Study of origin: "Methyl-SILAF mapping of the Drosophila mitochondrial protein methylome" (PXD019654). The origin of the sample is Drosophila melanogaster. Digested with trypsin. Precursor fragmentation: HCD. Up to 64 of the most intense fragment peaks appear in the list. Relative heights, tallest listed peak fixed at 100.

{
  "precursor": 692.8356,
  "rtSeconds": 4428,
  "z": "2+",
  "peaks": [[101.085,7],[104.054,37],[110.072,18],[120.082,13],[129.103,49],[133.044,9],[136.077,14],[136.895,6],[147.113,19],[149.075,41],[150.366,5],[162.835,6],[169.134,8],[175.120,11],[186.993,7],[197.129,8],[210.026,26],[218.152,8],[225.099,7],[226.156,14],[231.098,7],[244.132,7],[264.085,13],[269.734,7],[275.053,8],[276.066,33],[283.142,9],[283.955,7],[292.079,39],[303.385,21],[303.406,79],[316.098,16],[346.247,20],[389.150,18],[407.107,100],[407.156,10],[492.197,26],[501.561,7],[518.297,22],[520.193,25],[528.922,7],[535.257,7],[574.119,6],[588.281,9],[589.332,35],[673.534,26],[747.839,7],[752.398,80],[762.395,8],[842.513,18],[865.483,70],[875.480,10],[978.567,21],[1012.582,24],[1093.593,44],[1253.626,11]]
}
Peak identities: 147.11 y1 +K | 218.15 y2 +A | 346.25 y3 +K | 518.30 y5 +GD | 589.33 y6 +A | 752.40 y7 +Y | 865.48 y8 +I | 978.57 y9 +I | 1093.59 y10 +D | 1253.63 y11 +C[+57.0215] | 292.08 b2 +MC[+57.0215] | 407.11 b3 +D | 520.19 b4 +I | 129.10 y1-H2O | 264.09 a2 | 492.20 a4 | 244.13 int DK | 276.07 int C[+57.0215]D | 389.15 int C[+57.0215]DI | 407.16 int YAGD | 104.05 M immonium | 133.04 C(cam) immonium | 136.08 Y immonium
Match: MC[+57.0215]DIIYAGDKAK (0.99)
Modified residues: carbamidomethylation on C2
Monoisotopic mass: 1383.6527 Da
Precursor mass error: +2.9 ppm
Intensity explained: 61%
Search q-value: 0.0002
Protein: Probable enoyl-CoA hydratase, mitochondrial (Echs1, Q7JR58)
Precursor neutral mass: 1383.657 Da
Stretches of unproven order: G8-D9